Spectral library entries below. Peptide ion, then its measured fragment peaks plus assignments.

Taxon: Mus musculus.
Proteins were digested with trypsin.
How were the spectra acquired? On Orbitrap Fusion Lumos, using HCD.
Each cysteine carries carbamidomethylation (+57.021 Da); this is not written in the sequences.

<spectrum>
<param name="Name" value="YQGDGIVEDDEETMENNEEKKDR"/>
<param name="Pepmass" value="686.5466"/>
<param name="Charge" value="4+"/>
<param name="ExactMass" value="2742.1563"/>
<productMz>129.102 136.075 173.498 175.118 178.052 181.097 210.024 245.077 262.056 292.130 315.166 320.136 426.198 454.190 516.755 572.770 581.279 606.301 617.263 634.286 646.803 647.302 677.328 688.813 697.323 753.338 761.844 762.347 817.857 826.369 826.867 880.436 883.876 933.378 940.425 941.402 996.907 997.408 1005.919 1055.459</productMz>
<ab>119 272 266 224 999 122 450 119 113 180 111 103 149 160 125 110 252 103 121 238 268 320 292 133 571 192 340 353 107 169 209 103 223 113 115 370 109 208 208 130</ab>
<ion>"" "imm. Y" "" "y(1)" "" "" "" "int ED" "" "b(2)" "" "" "" "" "y(8)^2" "y(9)-17^2" "y(9)^2" "" "b(6)-17" "b(6)" "y(10)^2" "y(10)^2 M+1" "" "y(11)-17^2" "y(11)^2" "y(12)-17^2" "y(12)^2" "y(12)^2 M+1" "y(13)-17^2" "y(13)^2" "y(13)^2 M+1" "" "y(14)^2" "" "" "y(15)^2" "y(16)-18^2" "y(16)-17^2" "y(16)^2" "y(17)^2"</ion>
</spectrum>
Estimated confidence: 0.99

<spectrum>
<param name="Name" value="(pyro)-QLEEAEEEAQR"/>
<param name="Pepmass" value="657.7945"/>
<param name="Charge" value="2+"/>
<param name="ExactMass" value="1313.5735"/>
<productMz>129.102 173.487 175.118 187.143 197.128 199.107 200.139 201.086 215.138 225.122 227.102 241.081 259.092 261.155 303.177 312.119 326.171 330.129 354.166 356.144 374.215 465.199 483.209 503.257 541.772 550.778 554.246 614.231 632.301 727.314 743.332 745.409 761.344 796.358 832.381 874.453 943.410 961.424 1003.497 1100.547</productMz>
<ab>103 78 207 176 276 109 107 104 131 271 162 423 503 123 182 206 67 225 354 70 326 65 302 406 69 999 122 84 692 142 167 76 855 61 825 230 87 240 190 280</ab>
<ion>"" "" "y(1)" "" "a(2)" "" "" "int EA" "" "b(2)" "" "int EE-18" "int EE" "" "y(2)" "int EEA-18" "a(3)" "int EEA" "b(3)" "" "y(3)" "b(4)-18" "b(4)" "y(4)" "" "" "b(5)" "" "y(5)" "" "y(6)-18" "" "y(6)" "" "y(7)" "" "y(8)-18" "y(8)" "" ""</ion>
</spectrum>
Estimated confidence: 0.99

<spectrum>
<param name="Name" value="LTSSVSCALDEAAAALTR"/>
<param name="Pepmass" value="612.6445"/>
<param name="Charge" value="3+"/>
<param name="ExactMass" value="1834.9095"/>
<productMz>120.081 129.101 147.112 173.498 175.118 178.053 185.164 187.144 199.180 210.025 213.160 215.139 244.394 245.076 246.272 276.166 355.074 356.071 357.068 357.277 389.251 394.302 455.495 460.287 523.721 531.325 532.320 575.308 602.362 617.784 649.317 673.400 675.266 788.361 802.442 804.414 917.471 1014.036 1030.540 1034.506</productMz>
<ab>230 155 117 688 144 284 183 150 96 208 213 223 106 250 97 154 136 140 231 145 437 153 136 662 129 837 140 149 999 134 206 607 156 136 290 125 594 127 185 166</ab>
<ion>"" "" "" "" "y(1)" "" "" "a(2)" "" "" "" "b(2)" "" "int DE" "" "y(2)" "" "" "" "" "y(3)" "" "" "y(4)" "" "y(5)" "" "b(6)" "y(6)" "" "" "y(7)" "" "b(8)-18" "y(8)" "" "y(9)" "" "" ""</ion>
</spectrum>
Estimated confidence: 0.99

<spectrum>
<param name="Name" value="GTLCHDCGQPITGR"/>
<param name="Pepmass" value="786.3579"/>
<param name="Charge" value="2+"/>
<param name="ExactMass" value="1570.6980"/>
<productMz>125.843 126.054 129.102 133.042 154.817 173.488 173.507 175.118 178.053 210.024 219.963 232.140 240.136 240.696 254.148 278.083 289.186 333.188 433.721 526.293 541.258 543.324 569.257 570.768 578.292 590.284 641.781 650.781 684.280 695.900 707.325 728.408 729.399 737.404 777.352 888.437 1003.462 1029.394 1140.527 1300.545</productMz>
<ab>59 64 139 118 76 848 334 97 106 199 78 155 90 98 97 90 121 289 109 124 178 999 185 529 221 92 109 396 237 107 224 227 104 324 495 517 774 330 517 130</ab>
<ion>"" "" "" "imm. C(cam)" "" "" "" "y(1)" "" "" "" "y(2)" "" "" "b(3)-18" "" "" "y(3)" "" "y(5)-17" "a(5)" "y(5)" "b(5)" "y(10)^2" "" "" "y(11)-18^2" "y(11)^2" "b(6)" "" "y(12)^2" "y(7)" "" "" "p-18^2" "y(8)" "y(9)" "b(9)" "y(10)" "y(11)"</ion>
</spectrum>
Estimated confidence: 0.99